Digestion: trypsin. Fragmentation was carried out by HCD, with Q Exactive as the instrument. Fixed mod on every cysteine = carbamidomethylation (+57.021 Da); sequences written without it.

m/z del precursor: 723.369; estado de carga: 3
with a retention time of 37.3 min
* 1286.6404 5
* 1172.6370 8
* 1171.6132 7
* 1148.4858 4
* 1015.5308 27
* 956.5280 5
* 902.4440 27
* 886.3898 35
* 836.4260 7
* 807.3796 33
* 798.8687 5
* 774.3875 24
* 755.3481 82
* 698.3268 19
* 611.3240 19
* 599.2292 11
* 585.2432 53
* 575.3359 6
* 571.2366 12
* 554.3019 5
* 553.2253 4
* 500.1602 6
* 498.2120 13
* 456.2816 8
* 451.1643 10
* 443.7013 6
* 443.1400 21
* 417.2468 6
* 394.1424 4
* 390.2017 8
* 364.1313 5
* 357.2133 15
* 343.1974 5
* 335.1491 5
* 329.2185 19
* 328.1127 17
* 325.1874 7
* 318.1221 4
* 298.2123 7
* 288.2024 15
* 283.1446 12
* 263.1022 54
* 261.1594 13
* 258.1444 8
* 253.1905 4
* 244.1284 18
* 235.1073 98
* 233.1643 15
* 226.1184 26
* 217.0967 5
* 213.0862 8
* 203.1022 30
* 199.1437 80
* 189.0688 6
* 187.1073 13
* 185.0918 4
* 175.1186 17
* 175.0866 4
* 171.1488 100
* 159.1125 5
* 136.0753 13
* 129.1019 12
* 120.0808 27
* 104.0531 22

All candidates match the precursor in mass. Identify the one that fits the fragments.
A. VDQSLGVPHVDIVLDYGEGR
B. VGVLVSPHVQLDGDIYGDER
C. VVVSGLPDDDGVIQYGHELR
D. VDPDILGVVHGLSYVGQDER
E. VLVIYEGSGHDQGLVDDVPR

The answer is C, VVVSGLPDDDGVIQYGHELR. In terms of matched b and y ions, the counts are 1 for A, 2 for B, 13 for C, 1 for D and 1 for E.

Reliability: 99%
Ion assignments: 175.1186 -> y1 +R; 288.2024 -> y2 +L; 417.2468 -> y3 +E; 554.3019 -> y4 +H; 611.3240 -> y5 +G; 774.3875 -> y6 +Y; 902.4440 -> y7 +Q; 1015.5308 -> y8 +I; 1171.6132 -> y10 +GV; 1286.6404 -> y11 +D; 807.3796 -> y14++ +PDD; 199.1437 -> b2 +VV; 298.2123 -> b3 +V; 798.8687 -> y14-NH3++; 171.1488 -> a2; 226.1184 -> internal-VSG-H2O; 244.1284 -> internal-VSG; 258.1444 -> internal-SGL; 328.1127 -> internal-PDD; 343.1974 -> internal-VVSG; 357.2133 -> internal-VSGL; 443.1400 -> internal-PDDD; 500.1602 -> internal-PDDDG; 599.2292 -> internal-PDDDGV; 136.0753 -> imm. Y